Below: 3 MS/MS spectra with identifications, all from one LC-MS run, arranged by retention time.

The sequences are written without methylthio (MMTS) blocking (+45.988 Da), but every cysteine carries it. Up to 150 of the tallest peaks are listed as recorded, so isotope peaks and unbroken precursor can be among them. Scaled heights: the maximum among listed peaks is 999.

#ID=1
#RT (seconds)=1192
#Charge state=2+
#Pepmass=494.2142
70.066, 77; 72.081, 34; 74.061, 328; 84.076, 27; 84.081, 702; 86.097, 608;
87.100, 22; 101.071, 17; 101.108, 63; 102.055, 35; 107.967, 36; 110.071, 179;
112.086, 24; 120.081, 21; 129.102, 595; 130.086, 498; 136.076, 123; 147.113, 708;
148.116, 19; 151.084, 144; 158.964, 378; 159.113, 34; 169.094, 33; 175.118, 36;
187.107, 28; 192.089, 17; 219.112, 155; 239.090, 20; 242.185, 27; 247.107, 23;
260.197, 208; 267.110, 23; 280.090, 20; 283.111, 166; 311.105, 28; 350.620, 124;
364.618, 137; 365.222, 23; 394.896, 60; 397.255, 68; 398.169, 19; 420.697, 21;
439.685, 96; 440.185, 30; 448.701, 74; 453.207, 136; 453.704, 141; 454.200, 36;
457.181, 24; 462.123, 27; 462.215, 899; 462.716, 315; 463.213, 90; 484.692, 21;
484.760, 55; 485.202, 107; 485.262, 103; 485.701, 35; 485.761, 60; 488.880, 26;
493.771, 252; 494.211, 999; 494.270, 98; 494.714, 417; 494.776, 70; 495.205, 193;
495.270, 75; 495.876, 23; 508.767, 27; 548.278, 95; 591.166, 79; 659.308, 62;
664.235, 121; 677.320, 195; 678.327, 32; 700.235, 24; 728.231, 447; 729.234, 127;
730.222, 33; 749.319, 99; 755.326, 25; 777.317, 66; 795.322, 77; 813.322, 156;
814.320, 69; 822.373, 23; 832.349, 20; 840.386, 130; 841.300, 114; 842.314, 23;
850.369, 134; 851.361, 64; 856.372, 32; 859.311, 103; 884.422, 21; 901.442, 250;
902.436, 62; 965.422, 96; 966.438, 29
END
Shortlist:
  M(ox)YEEHLK plus a sodium ion in place of a proton (+21.982 Da), site not determined 0.90
Measured neutral mass: 986.414 Da
Peak annotations: imm(K-NH3) = 84.081, imm(L/I) = 86.097, imm(L/I) 13C = 87.100, imm(K) = 101.108, imm(E) = 102.055, imm(H) = 110.071, y1-H2O+ = 129.102, y1-NH3+ = 130.086, imm(Y) = 136.076, y1+ = 147.113, y1+ 13C = 148.116, y2-H2O+ = 242.185, b2-CH4SO+ = 247.107, y2+ = 260.197, a2+ = 283.111, b2+ = 311.105, b5++ = 364.618, y3+ = 397.255, y6++ = 420.697, precursor-CH4SO++ = 462.215, precursor-CH4SO++ 13C = 462.716, precursor-H2O++ = 485.202, precursor-H2O++ 13C = 485.701, precursor++ = 494.211, precursor++ 13C = 494.714, y4+ = 548.278, b4+ = 591.166, y5-H2O+ = 659.308, b5-CH4SO+ = 664.235, y5+ = 677.320, y5+ 13C = 678.327, a5+ = 700.235, b5+ = 728.231, b5+ 13C = 729.234, b6-CH4SO+ = 777.317, y6-H2O+ = 822.373, y6+ = 840.386

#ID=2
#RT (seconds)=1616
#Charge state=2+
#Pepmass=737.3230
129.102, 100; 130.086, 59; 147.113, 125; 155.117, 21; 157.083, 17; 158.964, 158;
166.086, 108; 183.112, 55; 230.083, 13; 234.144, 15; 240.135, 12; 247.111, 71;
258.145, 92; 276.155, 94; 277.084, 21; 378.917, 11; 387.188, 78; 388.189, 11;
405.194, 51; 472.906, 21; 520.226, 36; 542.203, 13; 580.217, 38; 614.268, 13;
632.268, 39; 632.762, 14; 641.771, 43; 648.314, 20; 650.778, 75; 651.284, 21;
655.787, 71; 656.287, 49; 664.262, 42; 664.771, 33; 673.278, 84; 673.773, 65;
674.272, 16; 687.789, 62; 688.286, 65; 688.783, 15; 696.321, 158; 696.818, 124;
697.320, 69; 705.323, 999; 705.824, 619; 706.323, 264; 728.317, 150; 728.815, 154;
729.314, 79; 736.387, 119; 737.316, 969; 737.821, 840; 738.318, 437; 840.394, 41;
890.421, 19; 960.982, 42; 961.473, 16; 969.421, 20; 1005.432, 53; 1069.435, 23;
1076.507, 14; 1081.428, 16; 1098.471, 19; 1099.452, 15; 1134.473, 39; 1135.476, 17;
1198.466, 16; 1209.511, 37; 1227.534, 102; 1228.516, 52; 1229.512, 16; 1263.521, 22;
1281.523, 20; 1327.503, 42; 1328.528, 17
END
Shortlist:
  VM(ox)EEEGLKDEEK with a sodium ion in place of a proton (+21.982 Da) (unlocalised) 0.90
Measured neutral mass: 1472.631 Da
Peak annotations: y1-H2O+ = 129.102, y1-NH3+ = 130.086, y1+ = 147.113, b2-CH4SO+ = 183.112, b2+ = 247.111, y2-H2O+ = 258.145, y2+ = 276.155, y3-H2O+ = 387.188, y3-H2O+ 13C = 388.189, y3+ = 405.194, y4+ = 520.226, y10++ = 614.268, y5+ = 648.314, y11-CH4SO++ = 655.787, y11-CH4SO++ 13C = 656.287, b11++ = 664.262, y11++ = 687.789, y11++ 13C = 688.286, y11++ 13C2 = 688.783, precursor-CH4SO++ = 705.323, precursor-CH4SO++ 13C = 705.824, precursor-CH4SO++ 13C2 = 706.323, precursor-H2O++ = 728.317, precursor-NH3++ = 728.815, precursor-NH3++ 13C = 729.314, precursor++ = 737.316, precursor++ 13C = 737.821, precursor++ 13C2 = 738.318, b8-CH4SO+ = 890.421, b9+ = 1069.435, y9+ = 1098.471, b10+ = 1198.466, y10-H2O+ = 1209.511, y10+ = 1227.534, b11+ = 1327.503

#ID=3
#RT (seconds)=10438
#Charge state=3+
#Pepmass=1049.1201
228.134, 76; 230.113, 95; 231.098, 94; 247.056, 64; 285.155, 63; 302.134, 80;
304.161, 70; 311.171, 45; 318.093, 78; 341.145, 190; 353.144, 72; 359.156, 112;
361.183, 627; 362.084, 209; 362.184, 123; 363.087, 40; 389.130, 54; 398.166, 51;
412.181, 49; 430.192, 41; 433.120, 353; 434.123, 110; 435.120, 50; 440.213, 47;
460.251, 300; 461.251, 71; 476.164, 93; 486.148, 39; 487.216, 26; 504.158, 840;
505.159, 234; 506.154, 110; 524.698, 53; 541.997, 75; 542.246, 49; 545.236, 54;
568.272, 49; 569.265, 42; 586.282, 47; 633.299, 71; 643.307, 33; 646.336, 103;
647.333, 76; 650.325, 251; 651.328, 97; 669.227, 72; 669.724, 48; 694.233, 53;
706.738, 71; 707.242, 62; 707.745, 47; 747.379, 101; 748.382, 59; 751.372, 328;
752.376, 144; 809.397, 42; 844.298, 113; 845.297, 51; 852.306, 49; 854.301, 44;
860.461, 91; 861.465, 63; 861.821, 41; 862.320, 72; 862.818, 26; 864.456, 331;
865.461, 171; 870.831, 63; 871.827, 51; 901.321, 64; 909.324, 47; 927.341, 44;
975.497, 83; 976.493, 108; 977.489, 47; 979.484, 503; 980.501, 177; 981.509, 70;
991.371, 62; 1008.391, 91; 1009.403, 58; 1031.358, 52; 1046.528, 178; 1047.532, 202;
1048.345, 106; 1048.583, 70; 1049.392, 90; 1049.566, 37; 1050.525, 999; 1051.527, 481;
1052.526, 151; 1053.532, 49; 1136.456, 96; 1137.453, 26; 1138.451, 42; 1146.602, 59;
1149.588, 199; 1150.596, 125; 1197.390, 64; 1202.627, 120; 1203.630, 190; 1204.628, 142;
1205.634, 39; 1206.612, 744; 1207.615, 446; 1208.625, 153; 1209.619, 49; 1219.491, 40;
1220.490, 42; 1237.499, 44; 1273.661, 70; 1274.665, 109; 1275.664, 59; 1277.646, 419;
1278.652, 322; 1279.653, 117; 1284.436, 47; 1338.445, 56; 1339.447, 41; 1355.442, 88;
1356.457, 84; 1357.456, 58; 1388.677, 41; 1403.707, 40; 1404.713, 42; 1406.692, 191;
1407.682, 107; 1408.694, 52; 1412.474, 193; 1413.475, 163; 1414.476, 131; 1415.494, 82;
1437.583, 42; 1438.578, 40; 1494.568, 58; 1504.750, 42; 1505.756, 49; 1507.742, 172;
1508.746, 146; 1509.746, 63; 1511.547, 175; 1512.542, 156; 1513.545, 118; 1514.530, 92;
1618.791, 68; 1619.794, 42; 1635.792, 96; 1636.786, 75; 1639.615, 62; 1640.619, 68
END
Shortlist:
  DPCAAPNEGFCSAGVQTEAGVADLTWVGER selected as M+3 0.99
Measured neutral mass: 3144.338 Da (M+3 peak)
Peak annotations: int AGV = 228.134, int GVQ = 285.155, int TEA = 302.134, y2+ = 304.161, int PCA = 318.093, int PNE = 341.145, int QTE = 359.156, y3+ = 361.183, b3+ = 362.084, y3+ 13C = 362.184, b3+ 13C = 363.087, int PCAA = 389.130, int PNEG = 398.166, int APNE = 412.181, int QTEA = 430.192, b4+ = 433.120, b4+ 13C = 434.123, y4+ = 460.251, y4+ 13C = 461.251, a5+ = 476.164, b5-H2O+ = 486.148, b5+ = 504.158, b5+ 13C = 505.159, int PNEGF = 545.236, y5+ = 646.336, y5+ 13C = 647.333, int PNEGFC = 694.233, y6+ = 747.379, y6+ 13C = 748.382, b8+ = 844.298, b8+ 13C = 845.297, y7+ = 860.461, y7+ 13C = 861.465, b9+ = 901.321, y8+ = 975.497, y8+ 13C = 976.493, y8+ 13C2 = 977.489, b10-NH3+ = 1031.358, y9+ = 1046.528, y9+ 13C = 1047.532, b11+ = 1197.390, y11+ = 1202.627, y11+ 13C = 1203.630, y11+ 13C2 = 1204.628, y11+ 13C3 = 1205.634, y12+ = 1273.661, y12+ 13C = 1274.665, y12+ 13C2 = 1275.664, b12+ = 1284.436, b13-NH3+ = 1338.445, b13-NH3+ 13C = 1339.447, b13+ = 1355.442, b13+ 13C = 1356.457, b13+ 13C2 = 1357.456, b14+ = 1412.474, b14+ 13C = 1413.475, b14+ 13C2 = 1414.476, b15+ = 1511.547, b15+ 13C = 1512.542, b15+ 13C2 = 1513.545, b16+ = 1639.615, b16+ 13C = 1640.619

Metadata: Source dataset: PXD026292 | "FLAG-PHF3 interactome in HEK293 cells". The sample originates from Homo sapiens. Experimental condition: strain: HEK293T; material: cells (anti-FLAG immunoprecipitate); time: 48 h after transfection; extract: glycine eluate, trypsin digest. The digest was prepared with trypsin. The spectra come from Q Exactive, and fragmentation was by HCD.